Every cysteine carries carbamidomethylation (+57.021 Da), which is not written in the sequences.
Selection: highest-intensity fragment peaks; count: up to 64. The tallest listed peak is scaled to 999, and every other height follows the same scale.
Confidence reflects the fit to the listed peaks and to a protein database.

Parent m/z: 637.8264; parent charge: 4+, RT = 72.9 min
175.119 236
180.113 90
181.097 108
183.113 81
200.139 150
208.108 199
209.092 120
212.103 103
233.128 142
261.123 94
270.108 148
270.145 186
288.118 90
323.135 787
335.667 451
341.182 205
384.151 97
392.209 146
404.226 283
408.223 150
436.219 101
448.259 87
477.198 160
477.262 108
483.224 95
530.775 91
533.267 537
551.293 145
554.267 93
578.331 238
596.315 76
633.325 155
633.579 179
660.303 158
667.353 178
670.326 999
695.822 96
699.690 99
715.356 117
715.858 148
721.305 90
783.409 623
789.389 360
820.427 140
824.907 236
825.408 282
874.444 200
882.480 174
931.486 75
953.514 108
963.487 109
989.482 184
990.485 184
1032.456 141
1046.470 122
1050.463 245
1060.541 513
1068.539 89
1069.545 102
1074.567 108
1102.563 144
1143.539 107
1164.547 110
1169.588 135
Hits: {"QPNLADRPNLPYTDAVIHETQR": 0.90}
Molecular formula: C110H174N34O36; Share of listed intensity explained: 69%; Backbone bonds with an ion: 10 of 21; Protein's organism: Dicentrarchus labrax; Stretches of unproven order: Q1-L10, P11-Y12, T20-Q21
Assigned peaks:
175.119 236 y1
180.113 90 none
181.097 108 none
183.113 81 none
200.139 150 none
208.108 199 b2-H2O
209.092 120 b2-NH3
212.103 103 int. PN
233.128 142 int. PY-CO
261.123 94 int. PY
270.108 148 int. TDA-H2O
270.145 186 none
288.118 90 int. TDA
323.135 787 b3-NH3
335.667 451 y5++
341.182 205 none
384.151 97 none
392.209 146 y6++
404.226 283 y3
408.223 150 none
436.219 101 b4-NH3
448.259 87 none
477.198 160 int. PYTD
477.262 108 y8++
483.224 95 none
530.775 91 none
533.267 537 y4
551.293 145 b10-H2O++
554.267 93 none
578.331 238 none
596.315 76 none
633.325 155 p-H2O++++
633.579 179 p-H2O++++ 13C
660.303 158 none
667.353 178 int. PNLADR
670.326 999 y5
695.822 96 none
699.690 99 none
715.356 117 y12++
715.858 148 y12++ 13C
721.305 90 none
783.409 623 y6
789.389 360 b14-H2O++
820.427 140 none
824.907 236 b15-H2O++
825.408 282 b15-H2O++ 13C
874.444 200 b8-H2O
882.480 174 y7
931.486 75 none
953.514 108 y8
963.487 109 none
989.482 184 b9-NH3
990.485 184 b9-NH3 13C
1032.456 141 none
1046.470 122 none
1050.463 245 none
1060.541 513 none
1068.539 89 y9
1069.545 102 y9 13C
1074.567 108 none
1102.563 144 b10-NH3
1143.539 107 none
1164.547 110 none
1169.588 135 y10

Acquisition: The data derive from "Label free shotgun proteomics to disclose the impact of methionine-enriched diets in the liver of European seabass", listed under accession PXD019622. Sample origin: Dicentrarchus labrax. The sample: material: liver; time: 85 days of feeding. The proteins underwent trypsin digestion. Acquisition was done on Q Exactive.